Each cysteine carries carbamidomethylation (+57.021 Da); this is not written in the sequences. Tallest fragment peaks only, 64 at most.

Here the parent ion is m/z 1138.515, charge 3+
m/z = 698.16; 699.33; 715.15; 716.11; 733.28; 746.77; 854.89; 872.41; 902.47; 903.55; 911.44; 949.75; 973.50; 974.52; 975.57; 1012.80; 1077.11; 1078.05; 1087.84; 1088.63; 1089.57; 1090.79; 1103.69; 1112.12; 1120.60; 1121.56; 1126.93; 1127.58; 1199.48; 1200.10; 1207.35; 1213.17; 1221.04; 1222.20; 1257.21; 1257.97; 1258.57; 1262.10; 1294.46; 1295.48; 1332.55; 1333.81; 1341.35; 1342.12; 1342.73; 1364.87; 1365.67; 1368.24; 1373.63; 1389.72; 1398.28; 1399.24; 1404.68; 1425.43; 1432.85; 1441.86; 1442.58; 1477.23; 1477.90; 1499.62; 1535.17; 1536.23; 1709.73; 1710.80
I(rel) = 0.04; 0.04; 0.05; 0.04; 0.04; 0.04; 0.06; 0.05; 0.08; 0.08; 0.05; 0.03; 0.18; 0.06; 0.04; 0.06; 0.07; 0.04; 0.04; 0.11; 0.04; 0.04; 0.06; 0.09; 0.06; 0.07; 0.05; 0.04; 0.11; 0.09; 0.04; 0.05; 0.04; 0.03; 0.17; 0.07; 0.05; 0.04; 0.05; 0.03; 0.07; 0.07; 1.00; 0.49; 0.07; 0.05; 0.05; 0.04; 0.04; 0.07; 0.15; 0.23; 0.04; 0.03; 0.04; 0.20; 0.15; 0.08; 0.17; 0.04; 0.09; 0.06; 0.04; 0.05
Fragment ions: 902.47 = y8, 973.50 = y9, 1088.63 = y10, 911.44 = y16++, 1077.11 = y19++, 1257.21 = y22++, 1341.35 = y24++, 1398.28 = y25++, 1441.86 = y26++, 1535.17 = y28++, 733.28 = b8, 1221.04 = b23++, 1199.48 = y21++ or y11-H2O, 974.52 = y9 iso1, 1089.57 = y10 iso1
Proposed sequence: SGNSDASNPADMNESDLSEKFEDAPFSPTIIK
How sure: 0.99
Chemical formula: C144H221N37O57S
Explained intensity: 42%
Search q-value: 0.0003
Measured neutral mass: 3412.523 Da
Order not fixed by the main ion series: S1-S4, D5-A6, P9-A10, D11-N13, E14-D16, L17-E22, P25-K32

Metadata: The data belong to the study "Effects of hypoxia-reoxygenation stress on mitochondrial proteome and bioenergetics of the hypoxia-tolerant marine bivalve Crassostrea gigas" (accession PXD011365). The specimen is from Magallana gigas. The sample: material: gill mitochondria; extract: phosphoprotein-enriched mitochondrial proteins. Proteins were subjected to digestion with trypsin. Fragmentation was carried out by CID. Expect fragment mass errors of up to 0.5 m/z.